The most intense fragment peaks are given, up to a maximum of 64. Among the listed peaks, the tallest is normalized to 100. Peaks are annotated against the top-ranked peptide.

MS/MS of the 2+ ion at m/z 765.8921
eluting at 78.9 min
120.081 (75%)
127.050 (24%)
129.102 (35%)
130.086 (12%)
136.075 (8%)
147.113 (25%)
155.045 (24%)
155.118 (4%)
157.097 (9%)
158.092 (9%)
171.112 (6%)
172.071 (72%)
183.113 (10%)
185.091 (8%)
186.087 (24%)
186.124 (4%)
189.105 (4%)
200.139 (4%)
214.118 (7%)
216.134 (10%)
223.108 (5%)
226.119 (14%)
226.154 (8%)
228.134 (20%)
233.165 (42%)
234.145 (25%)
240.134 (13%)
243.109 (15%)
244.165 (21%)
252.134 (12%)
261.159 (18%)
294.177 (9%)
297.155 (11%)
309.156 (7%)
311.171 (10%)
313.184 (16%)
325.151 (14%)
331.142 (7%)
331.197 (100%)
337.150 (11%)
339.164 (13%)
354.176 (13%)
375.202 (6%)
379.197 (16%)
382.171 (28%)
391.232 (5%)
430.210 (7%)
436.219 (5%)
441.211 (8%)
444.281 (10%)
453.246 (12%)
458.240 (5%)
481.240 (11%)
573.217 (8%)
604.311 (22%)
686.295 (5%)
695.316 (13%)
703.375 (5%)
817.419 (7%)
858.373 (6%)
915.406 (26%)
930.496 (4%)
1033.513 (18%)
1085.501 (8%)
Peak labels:
147.113  y1
234.145  y2
331.197  y3
444.281  y4
604.311  y6
703.375  y7
817.419  y8
1033.513  y10
172.071  b2
129.102  y1-H2O
130.086  y1-NH3
216.134  y2-H2O
313.184  y3-H2O
155.045  b2-NH3
325.151  b4-NH3
382.171  b5-NH3
481.240  b6-NH3
214.118  internal GGV
228.134  internal LGG
331.142  internal CLN
430.210  internal VCLN
Top hit: GNLGGVCLNVGCIPSK
Confidence: very strong
Monoisotopic mass: 1529.7694 Da
Matched intensity: 47%
Bond coverage: 9 of 15
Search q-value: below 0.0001
From protein: Dihydrolipoyl dehydrogenase (lpdA, A0A0B6AH20)
Location: 41-56
Organism: Priestia megaterium
Neutral mass: 1529.770 Da
Order not fixed by the main ion series: G1-N2, L3-V6, C7-L8, G11-C12

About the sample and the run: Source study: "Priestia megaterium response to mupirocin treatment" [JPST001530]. Taxonomy: Priestia megaterium NBRC 15308 = ATCC 14581. Conditions of this sample: strain: NBRC 15308 (ATCC 14581). Proteins were digested with trypsin. MS used: Q Exactive.